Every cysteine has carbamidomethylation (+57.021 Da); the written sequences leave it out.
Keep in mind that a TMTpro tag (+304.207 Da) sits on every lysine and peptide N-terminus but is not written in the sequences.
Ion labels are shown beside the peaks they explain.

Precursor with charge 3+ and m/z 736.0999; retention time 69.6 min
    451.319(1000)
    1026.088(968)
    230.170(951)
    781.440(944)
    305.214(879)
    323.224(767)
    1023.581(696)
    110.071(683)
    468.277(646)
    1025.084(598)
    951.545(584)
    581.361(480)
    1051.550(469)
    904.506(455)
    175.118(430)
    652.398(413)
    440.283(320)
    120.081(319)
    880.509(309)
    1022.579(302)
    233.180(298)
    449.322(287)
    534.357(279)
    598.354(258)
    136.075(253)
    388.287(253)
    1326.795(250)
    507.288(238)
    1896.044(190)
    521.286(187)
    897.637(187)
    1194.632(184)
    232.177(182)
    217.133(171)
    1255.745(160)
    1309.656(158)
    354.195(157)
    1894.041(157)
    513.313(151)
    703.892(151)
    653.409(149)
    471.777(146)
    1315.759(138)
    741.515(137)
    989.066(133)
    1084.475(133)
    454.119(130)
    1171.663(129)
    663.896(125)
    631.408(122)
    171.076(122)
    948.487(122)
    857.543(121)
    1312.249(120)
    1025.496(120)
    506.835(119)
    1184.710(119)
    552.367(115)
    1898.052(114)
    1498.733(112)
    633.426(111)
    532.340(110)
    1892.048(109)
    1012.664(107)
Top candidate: unassigned

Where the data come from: This one is from Homo sapiens. The proteins were cleaved with trypsin. For these measurements the instrument was Orbitrap Exploris 480 and fragmentation was done by HCD.